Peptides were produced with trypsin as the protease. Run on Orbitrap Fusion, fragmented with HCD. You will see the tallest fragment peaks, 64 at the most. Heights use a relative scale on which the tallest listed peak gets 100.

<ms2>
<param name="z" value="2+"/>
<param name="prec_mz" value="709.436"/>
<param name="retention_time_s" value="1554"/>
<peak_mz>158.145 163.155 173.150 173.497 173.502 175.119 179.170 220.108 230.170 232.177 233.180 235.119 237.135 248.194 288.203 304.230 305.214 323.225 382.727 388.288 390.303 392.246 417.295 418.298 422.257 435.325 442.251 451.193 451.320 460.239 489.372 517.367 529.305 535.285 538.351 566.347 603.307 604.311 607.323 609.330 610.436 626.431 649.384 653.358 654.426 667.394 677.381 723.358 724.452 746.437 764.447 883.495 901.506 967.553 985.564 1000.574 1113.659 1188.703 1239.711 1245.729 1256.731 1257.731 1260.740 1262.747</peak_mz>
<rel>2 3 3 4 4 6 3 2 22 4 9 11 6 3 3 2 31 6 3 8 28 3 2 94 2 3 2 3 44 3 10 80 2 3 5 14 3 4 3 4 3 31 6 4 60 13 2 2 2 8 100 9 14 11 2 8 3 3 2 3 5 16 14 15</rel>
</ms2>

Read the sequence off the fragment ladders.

Precursor at m/z 709.436 and 2+, hence neutral mass 1416.857 Da.

y series read C-terminus first; origin at water plus a proton (19.018):
y1 451.320: +432.302 = K(+304.21)
y2 566.347: +115.027 = D
y3 667.394: +101.047 = T
y4 764.447: +97.053 = P
y5 901.506: +137.059 = H
y6 1000.574: +99.068 = V
The last y ion falls 417.29 short of MH+, which corresponds to L/I with the terminal +304.21

b series, read from the N-terminus, beginning at a proton (1.007):
b1 418.298: +417.291 = L/I with the terminal +304.21
b2 517.367: +99.069 = V
b3 654.426: +137.059 = H
b ion 967.553: +313.127 = a stretch of undetermined residues
Taking water and the last b ion from MH+ leaves 432.30 = K(+304.21)

Calculated mass 1416.859 Da; matched peptide (+304.21)-LVHPTDK(+304.21). Note that the steps do not separate L from I.

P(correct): 0.99
Assigned peaks:
451.320,y1+
566.347,y2+
667.394,y3+
764.447,y4+
382.727,y4++
901.506,y5+
1000.574,y6+
418.298,b1+
517.367,b2+
654.426,b3+
967.553,b6+
649.384,y3-H2O+
746.437,y4-H2O+
883.495,y5-H2O+
442.251,y5-H2O++
390.303,a1+
489.372,a2+
626.431,a3+
235.119,internal HP
237.135,internal VH
451.193,internal HPTD
305.214,tag ion